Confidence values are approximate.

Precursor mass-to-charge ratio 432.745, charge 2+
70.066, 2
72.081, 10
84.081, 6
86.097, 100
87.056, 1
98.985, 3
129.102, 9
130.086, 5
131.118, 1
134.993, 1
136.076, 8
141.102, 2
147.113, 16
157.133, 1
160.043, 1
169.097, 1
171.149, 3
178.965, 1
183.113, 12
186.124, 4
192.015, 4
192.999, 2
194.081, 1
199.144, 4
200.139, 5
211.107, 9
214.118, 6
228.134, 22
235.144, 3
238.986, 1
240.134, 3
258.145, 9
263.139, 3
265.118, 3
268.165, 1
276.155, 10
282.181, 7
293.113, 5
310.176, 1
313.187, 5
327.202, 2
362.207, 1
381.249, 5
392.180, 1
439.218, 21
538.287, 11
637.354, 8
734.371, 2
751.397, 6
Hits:
1) LNVVYEK: 99%
Modified residues: none
Formula: C40H65N9O12
Calculated monoisotopic mass: 863.4753 Da
Matched intensity: 86%
Bonds covered: 6 of 6
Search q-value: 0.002
Organism: Roseburia intestinalis
Neutral mass: 863.475 Da
Stretches of unproven order: none
Assignments: 72.08 (imm(V)), 84.08 (imm(K-NH3)), 86.10 (imm(L/I)), 87.06 (imm(N)), 129.10 (y1-H2O), 130.09 (y1-NH3), 136.08 (imm(Y)), 147.11 (y1), 171.15 (internal-VV-CO), 186.12 (internal-NV-CO), 199.14 (internal-VV), 200.14 (a2), 211.11 (b2-NH3), 214.12 (internal-NV), 228.13 (b2), 235.14 (internal-VY-CO), 258.15 (y2-H2O), 263.14 (internal-VY), 265.12 (internal-YE-CO), 276.16 (y2), 293.11 (internal-YE), 310.18 (b3-NH3), 313.19 (internal-NVV), 327.20 (b3), 362.21 (internal-VVY), 392.18 (internal-VYE), 439.22 (y3), 538.29 (y4), 637.35 (y5), 734.37 (y6-NH3), 751.40 (y6)

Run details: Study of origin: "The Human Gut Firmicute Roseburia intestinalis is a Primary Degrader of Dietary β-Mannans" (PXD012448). The material is from Roseburia intestinalis L1-82. Sample details: strain: L1-82; genome: PRJNA30005; medium: YCFA with 0.5% acetylated galactoglucomannan; time: mid-exponential phase. Peptides were generated by digestion with trypsin. Mass spectrometer Q Exactive, fragmentation HCD.